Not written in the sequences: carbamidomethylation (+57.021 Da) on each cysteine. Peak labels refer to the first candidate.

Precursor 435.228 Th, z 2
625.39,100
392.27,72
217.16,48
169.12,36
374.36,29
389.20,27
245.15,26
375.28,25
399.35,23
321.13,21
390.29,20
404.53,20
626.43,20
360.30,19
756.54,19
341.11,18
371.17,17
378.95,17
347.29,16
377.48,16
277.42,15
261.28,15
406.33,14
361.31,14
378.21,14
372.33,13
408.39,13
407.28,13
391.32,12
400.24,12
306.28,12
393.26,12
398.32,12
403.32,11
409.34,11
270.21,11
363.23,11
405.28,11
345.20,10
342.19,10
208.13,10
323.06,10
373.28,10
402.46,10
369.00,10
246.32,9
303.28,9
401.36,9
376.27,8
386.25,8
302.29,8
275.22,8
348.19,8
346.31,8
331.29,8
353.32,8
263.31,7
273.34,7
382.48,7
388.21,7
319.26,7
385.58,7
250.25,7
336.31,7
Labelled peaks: 217.16: a2, 245.15: b2, 263.31: y2-H2O, 360.30: b3, 378.95: y7(2+), 392.27: y4-NH3, 393.26: y4-NH3 13C, 625.39: y6, 626.43: y6 13C, 756.54: y7
Leading candidate: IMDTAGQK(+6), 0.90
Formula: C29[13C]6H62N10O13S
Theoretical neutral mass: 868.4420 Da
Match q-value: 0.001
Order not fixed by the main ion series: T4-K8

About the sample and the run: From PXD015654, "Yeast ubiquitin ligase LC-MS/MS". Origin (species): Saccharomyces cerevisiae. Experimental condition: material: cells; medium: synthetic complete medium (SILAC light/heavy); time: early logarithmic phase. The peptides come from proteins digested with trypsin. Recorded with CID fragmentation (instrument: LTQ Orbitrap Velos). The fragment scans are low resolution (about ±0.5 m/z).